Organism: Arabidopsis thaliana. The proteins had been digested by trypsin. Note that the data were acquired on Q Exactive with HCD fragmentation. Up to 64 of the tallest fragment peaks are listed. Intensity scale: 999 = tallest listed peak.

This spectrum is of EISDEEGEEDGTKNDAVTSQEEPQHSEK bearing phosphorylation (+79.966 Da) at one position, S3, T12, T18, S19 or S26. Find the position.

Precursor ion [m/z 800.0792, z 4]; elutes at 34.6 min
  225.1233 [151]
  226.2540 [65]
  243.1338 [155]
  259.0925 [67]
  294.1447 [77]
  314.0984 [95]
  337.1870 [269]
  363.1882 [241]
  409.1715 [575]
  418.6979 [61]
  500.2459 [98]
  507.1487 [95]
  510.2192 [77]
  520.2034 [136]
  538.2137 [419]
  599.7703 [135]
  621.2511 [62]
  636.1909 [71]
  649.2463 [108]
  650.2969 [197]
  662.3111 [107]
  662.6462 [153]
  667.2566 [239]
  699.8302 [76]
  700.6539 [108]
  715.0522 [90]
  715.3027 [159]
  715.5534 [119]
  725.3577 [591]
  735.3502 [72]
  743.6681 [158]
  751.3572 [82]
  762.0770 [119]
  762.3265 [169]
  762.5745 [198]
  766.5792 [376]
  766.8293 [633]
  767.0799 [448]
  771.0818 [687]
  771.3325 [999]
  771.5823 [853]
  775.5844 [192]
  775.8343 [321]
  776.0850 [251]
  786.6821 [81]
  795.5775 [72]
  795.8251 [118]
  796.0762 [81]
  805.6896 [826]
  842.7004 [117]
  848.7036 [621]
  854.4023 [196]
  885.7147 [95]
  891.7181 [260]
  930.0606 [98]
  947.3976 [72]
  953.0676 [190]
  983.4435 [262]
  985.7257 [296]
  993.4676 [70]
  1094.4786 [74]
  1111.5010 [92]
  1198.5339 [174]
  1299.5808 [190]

What is seen for y_22+++ at 805.6896, y_23+++ at 848.7036 and y_24+++ at 891.7181 fits S3 and does not fit T12. When tested against y_22+++ at 805.6896, y_23+++ at 848.7036 and y_24+++ at 891.7181, the placement at S3 holds and the placement at T18 does not. Modification at S3 explains y_22+++ at 805.6896, y_23+++ at 848.7036 and y_24+++ at 891.7181; modification at S19 does not. Localized to S3: EIS[Phospho]DEEGEEDGTKNDAVTSQEEPQHSEK.

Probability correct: 98%
Labelled peaks: y_3 at 363.1882; y_4 at 500.2459; y_6 at 725.3577; y_7 at 854.4023; y_8 at 983.4435; y_9 at 1111.5010; y_10 at 1198.5339; y_10++ at 599.7703; y_11 at 1299.5808; y_11++ at 650.2969; y_12++ at 699.8302; y_13++ at 735.3502; y_18+++ at 662.3111; y_19+++ at 700.6539; y_20+++ at 743.6681; y_21+++ at 786.6821; y_22+++ at 805.6896; y_23+++ at 848.7036; y_24+++ at 891.7181; y_25+++ at 930.0606; y_26+++ at 985.7257; b_2 at 243.1338; y_7-H2O++ at 418.6979; y_9-NH3 at 1094.4786; b_2-H2O at 225.1233; b_4-H2O at 507.1487; b_5-H2O at 636.1909; precursor-H3PO4++++ at 775.5844; precursor-H2O++++ at 795.5775; precursor-NH3++++ at 795.8251; internal-EE at 259.0925; y_18+++ 13C at 662.6462; precursor-H3PO4++++ 13C at 775.8343; precursor-H3PO4++++ 13C2 at 776.0850; precursor-NH3++++ 13C at 796.0762